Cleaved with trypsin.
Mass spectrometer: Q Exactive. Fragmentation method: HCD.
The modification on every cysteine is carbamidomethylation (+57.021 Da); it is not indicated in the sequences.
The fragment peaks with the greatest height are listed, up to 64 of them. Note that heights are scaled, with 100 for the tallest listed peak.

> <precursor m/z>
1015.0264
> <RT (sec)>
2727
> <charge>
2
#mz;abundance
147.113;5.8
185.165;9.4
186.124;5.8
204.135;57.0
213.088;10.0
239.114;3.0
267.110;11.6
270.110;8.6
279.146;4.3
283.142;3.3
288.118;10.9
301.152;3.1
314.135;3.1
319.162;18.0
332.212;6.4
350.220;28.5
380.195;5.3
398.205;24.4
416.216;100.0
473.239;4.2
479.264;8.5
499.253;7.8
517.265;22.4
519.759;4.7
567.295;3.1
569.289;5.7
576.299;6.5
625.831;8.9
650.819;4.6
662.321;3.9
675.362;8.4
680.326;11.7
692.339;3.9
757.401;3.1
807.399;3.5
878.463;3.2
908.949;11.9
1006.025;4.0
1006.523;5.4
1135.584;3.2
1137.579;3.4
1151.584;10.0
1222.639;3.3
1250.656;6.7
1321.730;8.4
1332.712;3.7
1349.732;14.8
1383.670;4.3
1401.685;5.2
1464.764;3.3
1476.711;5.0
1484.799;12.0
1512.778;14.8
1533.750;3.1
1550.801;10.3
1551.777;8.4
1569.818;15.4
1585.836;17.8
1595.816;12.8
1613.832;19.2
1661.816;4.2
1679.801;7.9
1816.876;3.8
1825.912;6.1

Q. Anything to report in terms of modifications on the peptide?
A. No modification to report.

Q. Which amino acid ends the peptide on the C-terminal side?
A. Lysine [K].

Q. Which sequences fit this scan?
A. VIHESSNLRDVVYTPDGK (confidence 99%)

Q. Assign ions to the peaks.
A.
ion	m/z
y(1)	147.113
a(2)	185.165
y(2)-H2O	186.124
y(2)	204.135
int PD	213.088
int HE-CO	239.114
int HE	267.110
int PDG	270.110
y(3)-H2O	301.152
int TPD	314.135
y(3)	319.162
b(3)-H2O	332.212
b(3)	350.220
int IHE	380.195
y(4)-H2O	398.205
y(4)	416.216
b(4)	479.264
y(5)-H2O	499.253
y(5)	517.265
b(10)-H2O++	567.295
b(10)++	576.299
b(11)++	625.831
y(6)-H2O	662.321
b(12)++	675.362
y(6)	680.326
y(8)	878.463
y(16)++	908.949
precursor-H2O++	1006.025
precursor-NH3++	1006.523
b(10)	1151.584
b(11)	1250.656
a(12)	1321.730
b(12)-NH3	1332.712
b(12)	1349.732
a(13)	1484.799
b(13)	1512.778
y(14)-NH3	1533.750
y(14)	1550.801
a(14)	1585.836
b(14)-H2O	1595.816
b(14)	1613.832
y(15)-H2O	1661.816
y(16)	1816.876
b(16)	1825.912

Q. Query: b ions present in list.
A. b3, b4, b10, b11, b12, b13, b14 and b16.

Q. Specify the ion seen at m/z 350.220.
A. m/z 350.220, ion b(3), the first 3 residues (VIH), charge 1+.

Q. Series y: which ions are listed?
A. y1, y2, y3, y4, y5, y6, y8, y14 and y16.

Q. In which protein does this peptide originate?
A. Hydrazine synthase subunit beta (kuste2859, Q1Q0T4, Kuenenia stuttgartiensis), residues 219 to 236 (not unique: other genes encoding it, 2).